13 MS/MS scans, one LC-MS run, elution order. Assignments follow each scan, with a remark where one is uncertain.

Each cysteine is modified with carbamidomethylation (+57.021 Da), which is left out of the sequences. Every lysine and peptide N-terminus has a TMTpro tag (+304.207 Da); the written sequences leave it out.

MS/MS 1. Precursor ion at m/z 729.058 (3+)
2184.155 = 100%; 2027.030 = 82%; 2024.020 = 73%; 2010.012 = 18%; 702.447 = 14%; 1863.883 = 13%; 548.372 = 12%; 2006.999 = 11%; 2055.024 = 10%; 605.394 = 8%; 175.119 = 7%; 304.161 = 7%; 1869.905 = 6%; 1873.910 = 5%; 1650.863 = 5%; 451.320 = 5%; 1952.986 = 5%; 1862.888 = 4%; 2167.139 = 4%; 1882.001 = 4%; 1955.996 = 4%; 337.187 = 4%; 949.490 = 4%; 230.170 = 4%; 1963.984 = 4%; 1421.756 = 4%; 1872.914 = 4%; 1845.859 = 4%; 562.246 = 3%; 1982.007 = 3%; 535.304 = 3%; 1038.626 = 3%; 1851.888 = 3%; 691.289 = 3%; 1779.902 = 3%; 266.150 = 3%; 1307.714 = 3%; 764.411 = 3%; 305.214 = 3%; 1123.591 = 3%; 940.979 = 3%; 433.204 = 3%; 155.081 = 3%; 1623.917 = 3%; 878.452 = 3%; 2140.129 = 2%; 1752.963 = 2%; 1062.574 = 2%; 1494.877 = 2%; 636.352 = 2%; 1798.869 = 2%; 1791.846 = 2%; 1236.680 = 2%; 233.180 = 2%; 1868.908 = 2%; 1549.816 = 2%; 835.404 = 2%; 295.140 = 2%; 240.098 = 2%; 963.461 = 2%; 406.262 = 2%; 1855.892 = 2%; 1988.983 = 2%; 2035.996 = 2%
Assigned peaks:
175.12	y1
304.16	y2
433.20	y3
562.25	y4
691.29	y5
1123.59	y6
1236.68	y7
1307.71	y8
1421.76	y9
1549.82	y10
1650.86	y11
1779.90	y12
406.26	b1
535.30	b2
636.35	b3
764.41	b4
878.45	b5
949.49	b6
1062.57	b7
1494.88	b8
1623.92	b9
1752.96	b10
1882.00	b11
305.21	whole tag
Suggested sequence: TETQNALKEEEER [90%]
PTMs: only the fixed ones; Backbone bonds with an ion: 12 of 12; Precursor neutral mass: 2184.152 Da

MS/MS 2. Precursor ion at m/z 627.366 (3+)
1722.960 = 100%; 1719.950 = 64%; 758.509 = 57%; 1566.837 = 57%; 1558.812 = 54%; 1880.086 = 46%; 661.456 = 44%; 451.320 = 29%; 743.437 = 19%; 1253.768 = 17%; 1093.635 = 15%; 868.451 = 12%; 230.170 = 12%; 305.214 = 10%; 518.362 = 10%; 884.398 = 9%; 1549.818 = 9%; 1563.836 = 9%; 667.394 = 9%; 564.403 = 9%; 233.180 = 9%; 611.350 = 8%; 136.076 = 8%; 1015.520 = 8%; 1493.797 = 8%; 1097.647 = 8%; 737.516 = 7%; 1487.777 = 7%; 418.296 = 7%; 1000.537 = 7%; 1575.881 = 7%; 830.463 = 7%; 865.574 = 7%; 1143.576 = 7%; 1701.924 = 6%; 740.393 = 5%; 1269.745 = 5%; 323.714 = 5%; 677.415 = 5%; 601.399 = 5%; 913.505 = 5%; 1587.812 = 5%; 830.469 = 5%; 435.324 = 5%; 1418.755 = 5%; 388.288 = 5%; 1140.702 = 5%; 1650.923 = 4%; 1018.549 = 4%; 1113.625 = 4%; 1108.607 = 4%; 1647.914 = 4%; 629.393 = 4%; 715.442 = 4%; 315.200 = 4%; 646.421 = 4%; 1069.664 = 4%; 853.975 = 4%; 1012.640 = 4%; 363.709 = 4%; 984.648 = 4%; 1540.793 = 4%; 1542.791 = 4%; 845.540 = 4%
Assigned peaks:
451.32	y1
611.35	y2
740.39	y3
868.45	y5
1015.52	y6
1143.58	y7
737.52	b1
865.57	b2
1012.64	b3
1069.66	b4
1140.70	b5
1269.75	b6
984.65	a3
1880.09	precursor
305.21	whole tag
Suggested sequence: KQFGAECK [90%]
PTMs: only the fixed ones; Backbone bonds with an ion: 7 of 7; Precursor neutral mass: 1879.076 Da

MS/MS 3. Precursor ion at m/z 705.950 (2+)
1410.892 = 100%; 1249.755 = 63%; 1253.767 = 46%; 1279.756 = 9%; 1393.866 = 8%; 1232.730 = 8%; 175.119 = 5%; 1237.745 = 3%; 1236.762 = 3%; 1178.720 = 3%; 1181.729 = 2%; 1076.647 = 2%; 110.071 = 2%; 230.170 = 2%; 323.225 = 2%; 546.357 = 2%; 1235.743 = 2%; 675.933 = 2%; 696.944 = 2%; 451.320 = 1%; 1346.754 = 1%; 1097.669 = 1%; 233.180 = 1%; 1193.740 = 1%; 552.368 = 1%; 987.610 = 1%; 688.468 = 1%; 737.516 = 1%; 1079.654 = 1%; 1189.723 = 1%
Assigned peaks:
175.12	y1
737.52	b1
1236.76	b6
696.94	precursor-H2O 2+
1410.89	precursor
Suggested sequence: KLSGLER [55%]; or KLSGIER [30%]
Precursor neutral mass: 1409.885 Da

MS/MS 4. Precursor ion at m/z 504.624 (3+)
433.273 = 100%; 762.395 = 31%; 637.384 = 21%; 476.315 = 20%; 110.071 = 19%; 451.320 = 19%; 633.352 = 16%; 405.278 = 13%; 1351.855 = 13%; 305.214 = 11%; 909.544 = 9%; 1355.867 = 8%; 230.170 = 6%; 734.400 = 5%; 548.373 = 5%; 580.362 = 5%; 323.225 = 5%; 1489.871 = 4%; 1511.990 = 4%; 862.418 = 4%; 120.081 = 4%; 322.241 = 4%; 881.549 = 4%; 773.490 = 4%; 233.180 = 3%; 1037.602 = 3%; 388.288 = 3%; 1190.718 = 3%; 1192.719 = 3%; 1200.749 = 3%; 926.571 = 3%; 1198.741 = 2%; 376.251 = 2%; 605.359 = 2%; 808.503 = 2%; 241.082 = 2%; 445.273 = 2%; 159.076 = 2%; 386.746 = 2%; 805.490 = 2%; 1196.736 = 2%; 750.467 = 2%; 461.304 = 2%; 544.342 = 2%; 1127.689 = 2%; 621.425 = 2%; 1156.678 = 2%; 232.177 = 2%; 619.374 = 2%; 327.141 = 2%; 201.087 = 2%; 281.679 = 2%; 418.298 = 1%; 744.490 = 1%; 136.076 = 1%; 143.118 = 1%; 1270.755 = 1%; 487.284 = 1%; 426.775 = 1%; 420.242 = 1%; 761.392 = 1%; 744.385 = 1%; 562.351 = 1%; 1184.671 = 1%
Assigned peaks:
451.32	y1
580.36	y2
637.38	y3
750.47	y4
433.27	b1
633.35	b3
762.40	b4
562.35	y2-H2O
281.68	y2-H2O 2+
619.37	y3-H2O
487.28	b2-NH3
744.39	b4-H2O
405.28	a1
476.32	a2
605.36	a3
734.40	a4
201.09	internal-AE
305.21	whole tag
Suggested sequence: QAEEIGEK [99%]
PTMs: only the fixed ones; Backbone bonds with an ion: 6 of 7; Precursor neutral mass: 1510.850 Da

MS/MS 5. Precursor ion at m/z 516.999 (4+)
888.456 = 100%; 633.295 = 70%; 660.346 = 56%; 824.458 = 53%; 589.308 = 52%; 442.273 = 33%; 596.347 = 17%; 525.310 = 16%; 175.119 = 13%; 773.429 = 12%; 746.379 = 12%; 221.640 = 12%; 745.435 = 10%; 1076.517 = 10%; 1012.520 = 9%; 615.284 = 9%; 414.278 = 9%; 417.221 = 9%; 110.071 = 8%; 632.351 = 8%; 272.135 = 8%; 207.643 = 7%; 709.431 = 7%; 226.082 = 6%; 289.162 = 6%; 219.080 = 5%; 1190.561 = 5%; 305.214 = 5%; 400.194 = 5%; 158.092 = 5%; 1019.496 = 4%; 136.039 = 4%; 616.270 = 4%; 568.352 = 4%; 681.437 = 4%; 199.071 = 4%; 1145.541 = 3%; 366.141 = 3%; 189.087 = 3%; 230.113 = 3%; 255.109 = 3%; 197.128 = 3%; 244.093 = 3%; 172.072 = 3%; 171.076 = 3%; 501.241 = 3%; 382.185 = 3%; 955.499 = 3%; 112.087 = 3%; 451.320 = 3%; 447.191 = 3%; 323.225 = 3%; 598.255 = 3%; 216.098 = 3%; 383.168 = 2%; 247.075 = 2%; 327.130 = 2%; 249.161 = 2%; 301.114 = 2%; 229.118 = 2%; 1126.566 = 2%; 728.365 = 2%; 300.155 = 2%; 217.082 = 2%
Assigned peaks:
175.12	y1
289.16	y2
417.22	y3
633.30	y5
746.38	y6
442.27	b1
221.64	b1 2+
589.31	b2
660.35	b3
773.43	b4
888.46	b5
1019.50	b6
1076.52	b7
1190.56	b8
158.09	y1-NH3
272.14	y2-NH3
400.19	y3-NH3
501.24	y4-NH3
615.28	y5-H2O
616.27	y5-NH3
728.37	y6-H2O
525.31	b2-CH4SO
596.35	b3-CH4SO
709.43	b4-CH4SO
824.46	b5-CH4SO
955.50	b6-CH4SO
1012.52	b7-CH4SO
1126.57	b8-CH4SO
414.28	a1
632.35	a3
745.44	a4
172.07	internal-GN
189.09	internal-DT-CO
199.07	internal-DT-H2O
216.10	internal-NE-CO
217.08	internal-DT
219.08	internal-M(+15.99)A
226.08	internal-NE-H2O
229.12	internal-LD
230.11	internal-TQ
244.09	internal-NE
247.08	internal-DM
300.16	internal-ALD
301.11	internal-GNE
447.19	internal-M(+15.99)ALD
110.07	imm. H
112.09	imm. R-NH3
305.21	whole tag
Suggested sequence: HM(+15.99)ALDMGNEIDTQNR [99%]
PTMs: oxidation on M2; Backbone bonds with an ion: 13 of 14; Precursor neutral mass: 2063.967 Da

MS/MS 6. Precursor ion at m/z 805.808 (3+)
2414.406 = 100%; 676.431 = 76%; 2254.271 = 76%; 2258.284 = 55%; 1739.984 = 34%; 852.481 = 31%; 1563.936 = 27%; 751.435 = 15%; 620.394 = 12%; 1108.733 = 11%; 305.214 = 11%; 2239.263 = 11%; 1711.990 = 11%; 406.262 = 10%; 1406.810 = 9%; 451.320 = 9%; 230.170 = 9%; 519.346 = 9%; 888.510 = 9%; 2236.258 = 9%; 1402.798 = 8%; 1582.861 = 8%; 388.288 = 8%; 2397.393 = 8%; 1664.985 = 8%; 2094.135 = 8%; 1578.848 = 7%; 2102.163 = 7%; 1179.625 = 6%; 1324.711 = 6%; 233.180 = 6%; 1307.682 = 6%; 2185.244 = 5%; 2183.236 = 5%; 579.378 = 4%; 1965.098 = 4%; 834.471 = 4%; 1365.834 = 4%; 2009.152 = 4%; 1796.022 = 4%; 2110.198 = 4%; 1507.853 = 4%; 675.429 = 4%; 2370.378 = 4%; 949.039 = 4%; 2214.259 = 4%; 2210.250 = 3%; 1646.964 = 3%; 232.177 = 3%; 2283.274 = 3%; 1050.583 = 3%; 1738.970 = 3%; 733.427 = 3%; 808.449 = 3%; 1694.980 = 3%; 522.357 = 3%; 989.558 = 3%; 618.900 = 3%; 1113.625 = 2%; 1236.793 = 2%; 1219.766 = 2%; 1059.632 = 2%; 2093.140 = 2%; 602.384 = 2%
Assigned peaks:
451.32	y1
522.36	y2
579.38	y3
676.43	y4
1108.73	y5
1236.79	y6
618.90	y6 2+
1365.83	y7
1563.94	y9
1664.99	y10
1796.02	y11
949.04	y12 2+
406.26	b1
519.35	b2
620.39	b3
751.44	b4
852.48	b5
1050.58	b7
1179.63	b8
1307.68	b9
1739.98	b10
1965.10	b13
1219.77	y6-NH3
1646.96	y10-H2O
602.38	b3-H2O
733.43	b4-H2O
834.47	b5-H2O
1711.99	a10
888.51	internal-PTEQK
305.21	whole tag
Suggested sequence: TLTMTPTEQKPGAK [99%]
PTMs: only the fixed ones; Backbone bonds with an ion: 12 of 13; Precursor neutral mass: 2414.402 Da

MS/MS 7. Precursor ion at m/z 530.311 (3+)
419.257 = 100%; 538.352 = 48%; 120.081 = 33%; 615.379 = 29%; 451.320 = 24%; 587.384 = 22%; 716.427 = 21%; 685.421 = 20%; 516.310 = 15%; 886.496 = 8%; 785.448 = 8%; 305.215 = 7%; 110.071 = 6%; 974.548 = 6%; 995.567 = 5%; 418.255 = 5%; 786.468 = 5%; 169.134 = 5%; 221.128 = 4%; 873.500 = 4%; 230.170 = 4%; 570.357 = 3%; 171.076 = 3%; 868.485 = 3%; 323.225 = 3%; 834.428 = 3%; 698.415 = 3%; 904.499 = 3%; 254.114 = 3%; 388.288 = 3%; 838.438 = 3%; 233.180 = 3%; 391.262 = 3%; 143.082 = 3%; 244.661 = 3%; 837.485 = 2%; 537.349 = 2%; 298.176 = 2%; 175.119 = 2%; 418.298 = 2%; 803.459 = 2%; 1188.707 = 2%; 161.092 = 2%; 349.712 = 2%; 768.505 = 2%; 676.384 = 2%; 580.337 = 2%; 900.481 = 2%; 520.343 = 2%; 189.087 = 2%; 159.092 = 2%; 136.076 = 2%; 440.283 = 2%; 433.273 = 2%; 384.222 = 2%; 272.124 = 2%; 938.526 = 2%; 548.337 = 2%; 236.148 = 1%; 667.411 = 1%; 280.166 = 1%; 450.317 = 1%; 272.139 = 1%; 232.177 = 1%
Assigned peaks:
451.32	y1
538.35	y2
685.42	y3
786.47	y4
873.50	y5
974.55	y6
419.26	b1
516.31	b2
615.38	b3
716.43	b4
803.46	b5
904.50	b6
520.34	y2-H2O
667.41	y3-H2O
698.42	b4-H2O
785.45	b5-H2O
886.50	b6-H2O
391.26	a1
587.38	a3
161.09	internal-TS-CO
171.08	internal-TS-H2O
189.09	internal-TS
280.17	internal-PVT-H2O
298.18	internal-PVT
120.08	imm. F
305.22	whole tag
Suggested sequence: NPVTSTFSK [99%]
PTMs: only the fixed ones; Backbone bonds with an ion: 8 of 8; Precursor neutral mass: 1587.911 Da

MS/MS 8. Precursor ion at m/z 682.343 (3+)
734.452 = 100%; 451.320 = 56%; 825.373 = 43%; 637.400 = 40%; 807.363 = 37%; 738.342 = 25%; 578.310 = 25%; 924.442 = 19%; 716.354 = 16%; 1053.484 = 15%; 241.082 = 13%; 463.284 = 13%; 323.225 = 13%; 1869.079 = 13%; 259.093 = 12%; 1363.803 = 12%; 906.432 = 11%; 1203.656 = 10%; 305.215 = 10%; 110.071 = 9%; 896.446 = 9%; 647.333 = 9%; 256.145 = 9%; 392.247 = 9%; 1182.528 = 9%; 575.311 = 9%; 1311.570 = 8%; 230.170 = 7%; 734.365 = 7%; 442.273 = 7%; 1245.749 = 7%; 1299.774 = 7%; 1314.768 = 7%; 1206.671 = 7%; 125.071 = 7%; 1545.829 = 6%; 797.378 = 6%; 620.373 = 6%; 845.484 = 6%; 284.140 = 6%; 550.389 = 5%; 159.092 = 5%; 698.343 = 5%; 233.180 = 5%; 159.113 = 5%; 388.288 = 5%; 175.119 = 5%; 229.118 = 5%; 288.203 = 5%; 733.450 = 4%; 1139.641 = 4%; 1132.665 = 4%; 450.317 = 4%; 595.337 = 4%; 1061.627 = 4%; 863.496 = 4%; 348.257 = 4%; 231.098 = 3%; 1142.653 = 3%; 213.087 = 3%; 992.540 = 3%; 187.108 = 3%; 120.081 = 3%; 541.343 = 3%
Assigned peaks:
451.32	y1
637.40	y2
734.45	y3
863.50	y4
992.54	y5
734.37	y9 2+
392.25	b1
463.28	b2
578.31	b3
738.34	b4
825.37	b5
924.44	b6
1053.48	b7
1182.53	b8
1311.57	b9
620.37	y2-NH3
845.48	y4-H2O
807.36	b5-H2O
906.43	b6-H2O
797.38	a5
896.45	a6
159.11	internal-SV-CO
187.11	internal-SV
229.12	internal-VE
231.10	internal-EE-CO
241.08	internal-EE-H2O
256.15	internal-PW-CO
259.09	internal-EE
284.14	internal-PW
159.09	imm. W
305.22	whole tag
Suggested sequence: SADCSVEEEPWK [99%]
PTMs: only the fixed ones; Backbone bonds with an ion: 11 of 11; Precursor neutral mass: 2044.007 Da

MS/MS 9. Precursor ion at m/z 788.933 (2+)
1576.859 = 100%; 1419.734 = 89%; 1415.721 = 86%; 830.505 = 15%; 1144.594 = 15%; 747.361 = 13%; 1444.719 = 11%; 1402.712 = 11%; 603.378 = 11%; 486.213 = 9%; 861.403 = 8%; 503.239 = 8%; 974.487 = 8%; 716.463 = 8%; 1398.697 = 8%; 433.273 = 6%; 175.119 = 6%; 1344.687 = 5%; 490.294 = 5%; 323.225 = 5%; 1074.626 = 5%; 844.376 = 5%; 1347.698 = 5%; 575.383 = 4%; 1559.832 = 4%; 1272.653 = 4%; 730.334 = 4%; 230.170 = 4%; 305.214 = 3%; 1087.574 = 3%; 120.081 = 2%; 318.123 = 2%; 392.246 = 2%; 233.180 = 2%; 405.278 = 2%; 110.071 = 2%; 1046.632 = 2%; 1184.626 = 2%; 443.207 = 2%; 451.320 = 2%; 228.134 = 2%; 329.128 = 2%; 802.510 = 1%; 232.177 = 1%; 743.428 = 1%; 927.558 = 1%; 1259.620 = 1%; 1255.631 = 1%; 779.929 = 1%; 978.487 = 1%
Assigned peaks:
175.12	y1
503.24	y4
747.36	y6
861.40	y7
974.49	y8
1087.57	y9
1144.59	y10
433.27	b1
490.29	b2
603.38	b3
716.46	b4
830.51	b5
927.56	b6
1074.63	b7
318.12	y2-NH3
486.21	y4-NH3
730.33	y6-NH3
844.38	y7-NH3
405.28	a1
575.38	a3
802.51	a5
1046.63	a7
779.93	precursor-H2O 2+
1576.86	precursor
329.13	internal-PAC
120.08	imm. F
305.21	whole tag
Suggested sequence: QGIINPFPACR [99%]
PTMs: only the fixed ones; Backbone bonds with an ion: 8 of 10; Precursor neutral mass: 1575.851 Da

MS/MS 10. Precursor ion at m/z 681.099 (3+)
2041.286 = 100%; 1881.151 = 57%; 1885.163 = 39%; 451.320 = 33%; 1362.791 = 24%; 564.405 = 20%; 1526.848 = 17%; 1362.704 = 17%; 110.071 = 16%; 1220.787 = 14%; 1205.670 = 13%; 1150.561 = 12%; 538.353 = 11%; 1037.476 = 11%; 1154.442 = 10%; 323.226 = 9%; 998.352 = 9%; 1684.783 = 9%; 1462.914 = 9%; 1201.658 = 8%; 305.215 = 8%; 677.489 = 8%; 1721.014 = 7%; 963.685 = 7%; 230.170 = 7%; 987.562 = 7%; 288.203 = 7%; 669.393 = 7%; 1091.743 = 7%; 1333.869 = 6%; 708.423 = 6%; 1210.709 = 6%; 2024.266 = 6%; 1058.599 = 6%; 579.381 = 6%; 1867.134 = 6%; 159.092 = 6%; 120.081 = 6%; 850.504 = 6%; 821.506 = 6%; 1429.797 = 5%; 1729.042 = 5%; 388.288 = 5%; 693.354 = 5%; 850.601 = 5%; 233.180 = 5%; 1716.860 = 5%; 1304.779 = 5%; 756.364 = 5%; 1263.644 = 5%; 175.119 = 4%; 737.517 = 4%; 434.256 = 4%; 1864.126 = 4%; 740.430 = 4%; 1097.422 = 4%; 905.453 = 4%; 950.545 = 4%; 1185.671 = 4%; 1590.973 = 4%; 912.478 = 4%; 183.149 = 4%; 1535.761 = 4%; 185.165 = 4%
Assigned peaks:
451.32	y1
579.38	y2
708.42	y3
821.51	y4
950.55	y5
1304.78	y8
737.52	b1
850.60	b2
963.69	b3
1091.74	b4
1220.79	b5
1333.87	b6
1462.91	b7
1590.97	b8
2041.29	precursor
305.22	whole tag
Suggested sequence: KLLQELEQK [99%]
PTMs: only the fixed ones; Backbone bonds with an ion: 8 of 8; Precursor neutral mass: 2040.275 Da

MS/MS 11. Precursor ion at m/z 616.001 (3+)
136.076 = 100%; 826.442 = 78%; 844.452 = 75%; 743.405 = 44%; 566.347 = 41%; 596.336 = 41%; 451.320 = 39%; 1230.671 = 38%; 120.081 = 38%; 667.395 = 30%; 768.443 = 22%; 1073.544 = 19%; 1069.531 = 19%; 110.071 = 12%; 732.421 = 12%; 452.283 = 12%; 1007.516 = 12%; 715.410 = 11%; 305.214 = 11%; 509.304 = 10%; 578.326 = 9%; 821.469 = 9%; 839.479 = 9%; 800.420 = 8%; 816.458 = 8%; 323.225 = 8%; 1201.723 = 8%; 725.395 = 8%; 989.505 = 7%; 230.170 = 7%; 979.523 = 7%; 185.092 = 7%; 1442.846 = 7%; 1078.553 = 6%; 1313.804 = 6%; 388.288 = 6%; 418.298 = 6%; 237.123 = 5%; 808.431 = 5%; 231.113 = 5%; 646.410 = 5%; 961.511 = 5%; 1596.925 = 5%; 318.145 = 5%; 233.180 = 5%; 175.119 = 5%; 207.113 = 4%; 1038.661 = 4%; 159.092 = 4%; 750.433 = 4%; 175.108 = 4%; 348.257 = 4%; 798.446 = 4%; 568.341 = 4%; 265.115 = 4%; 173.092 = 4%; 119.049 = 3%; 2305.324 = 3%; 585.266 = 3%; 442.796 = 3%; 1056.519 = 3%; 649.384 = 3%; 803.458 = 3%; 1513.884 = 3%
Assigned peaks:
451.32	y1
566.35	y2
667.40	y3
768.44	y4
839.48	y5
452.28	b1
509.30	b2
596.34	b3
743.41	b4
844.45	b5
1007.52	b6
1078.55	b7
649.38	y3-H2O
750.43	y4-H2O
821.47	y5-H2O
578.33	b3-H2O
725.40	b4-H2O
826.44	b5-H2O
989.51	b6-H2O
568.34	a3
715.41	a4
816.46	a5
979.52	a6
173.09	internal-AT
120.08	imm. F
136.08	imm. Y
305.21	whole tag
Suggested sequence: FGSFTYATTDK [99%]
PTMs: only the fixed ones; Backbone bonds with an ion: 10 of 10; Precursor neutral mass: 1844.981 Da

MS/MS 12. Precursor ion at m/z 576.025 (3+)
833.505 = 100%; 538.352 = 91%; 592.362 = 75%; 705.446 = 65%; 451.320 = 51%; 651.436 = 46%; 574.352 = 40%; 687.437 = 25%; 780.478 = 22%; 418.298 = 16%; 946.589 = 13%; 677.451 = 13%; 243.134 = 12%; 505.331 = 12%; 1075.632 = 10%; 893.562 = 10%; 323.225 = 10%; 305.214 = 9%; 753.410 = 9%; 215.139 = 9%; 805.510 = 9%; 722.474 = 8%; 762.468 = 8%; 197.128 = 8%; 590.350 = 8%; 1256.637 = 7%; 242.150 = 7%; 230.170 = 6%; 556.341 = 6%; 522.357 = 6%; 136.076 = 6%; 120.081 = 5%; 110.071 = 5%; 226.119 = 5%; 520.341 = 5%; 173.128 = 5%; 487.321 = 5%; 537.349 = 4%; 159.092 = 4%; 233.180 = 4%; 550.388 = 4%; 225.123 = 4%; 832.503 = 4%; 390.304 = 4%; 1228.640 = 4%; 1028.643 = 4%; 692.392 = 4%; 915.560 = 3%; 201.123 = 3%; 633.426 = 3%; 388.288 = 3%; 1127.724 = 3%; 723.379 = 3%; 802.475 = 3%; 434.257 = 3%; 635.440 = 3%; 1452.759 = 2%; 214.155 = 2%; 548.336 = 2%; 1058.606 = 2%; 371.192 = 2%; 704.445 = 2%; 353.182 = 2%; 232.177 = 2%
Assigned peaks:
451.32	y1
538.35	y2
651.44	y3
780.48	y4
893.56	y5
418.30	b1
505.33	b2
592.36	b3
705.45	b4
833.51	b5
946.59	b6
1075.63	b7
520.34	y2-H2O
633.43	y3-H2O
762.47	y4-H2O
487.32	b2-H2O
574.35	b3-H2O
687.44	b4-H2O
1058.61	b7-NH3
390.30	a1
677.45	a4
805.51	a5
173.13	internal-SL-CO
201.12	internal-SL
214.16	internal-LQ-CO
215.14	internal-LE-CO
225.12	internal-LE-H2O
242.15	internal-LQ
243.13	internal-LE
353.18	internal-QLE-H2O
371.19	internal-QLE
305.21	whole tag
Suggested sequence: ISSLQLELSK [99%]
PTMs: only the fixed ones; Backbone bonds with an ion: 9 of 9; Precursor neutral mass: 1725.053 Da

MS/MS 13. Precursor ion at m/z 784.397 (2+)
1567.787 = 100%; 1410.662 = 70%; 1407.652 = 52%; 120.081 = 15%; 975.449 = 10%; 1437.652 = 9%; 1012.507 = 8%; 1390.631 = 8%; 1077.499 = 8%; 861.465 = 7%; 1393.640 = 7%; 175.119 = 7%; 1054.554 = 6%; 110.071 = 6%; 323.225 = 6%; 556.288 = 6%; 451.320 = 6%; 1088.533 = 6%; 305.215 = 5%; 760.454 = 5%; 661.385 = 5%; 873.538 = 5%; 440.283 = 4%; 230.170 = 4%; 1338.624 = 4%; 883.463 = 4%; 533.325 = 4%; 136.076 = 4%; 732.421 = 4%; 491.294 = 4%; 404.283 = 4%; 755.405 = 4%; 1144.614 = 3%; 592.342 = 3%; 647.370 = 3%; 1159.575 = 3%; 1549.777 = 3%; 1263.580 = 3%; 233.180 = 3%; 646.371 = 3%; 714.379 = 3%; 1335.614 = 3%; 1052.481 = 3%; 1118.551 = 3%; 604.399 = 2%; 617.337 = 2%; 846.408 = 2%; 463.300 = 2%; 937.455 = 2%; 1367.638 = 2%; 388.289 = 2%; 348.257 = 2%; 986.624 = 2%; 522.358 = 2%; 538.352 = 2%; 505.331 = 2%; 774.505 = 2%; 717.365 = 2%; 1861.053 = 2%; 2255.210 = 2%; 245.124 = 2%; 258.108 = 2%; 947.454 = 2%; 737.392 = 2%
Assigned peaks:
175.12	y1
556.29	y4
1077.50	y8
491.29	b1
592.34	b2
755.41	b3
883.46	b4
1012.51	b5
1159.58	b6
245.12	y2-NH3
737.39	b3-H2O
463.30	a1
1567.79	precursor
120.08	imm. F
136.08	imm. Y
305.22	whole tag
Suggested sequence: WTYQEFFSR [90%]
PTMs: only the fixed ones; Backbone bonds with an ion: 7 of 8; Precursor neutral mass: 1566.779 Da

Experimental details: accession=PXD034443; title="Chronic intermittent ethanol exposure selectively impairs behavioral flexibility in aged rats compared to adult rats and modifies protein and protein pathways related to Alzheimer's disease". The sample analysed here came from Rattus norvegicus. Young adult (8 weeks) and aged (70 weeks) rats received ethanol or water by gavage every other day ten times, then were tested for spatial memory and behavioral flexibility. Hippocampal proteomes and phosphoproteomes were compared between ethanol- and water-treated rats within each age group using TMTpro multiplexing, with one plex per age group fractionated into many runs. Experimental condition: material: hippocampus; time: aged (70 weeks old at start); tmt mix: ethanol gavage and water gavage rats; fraction: 13. The sample was digested using trypsin. Instrument | Q Exactive HF.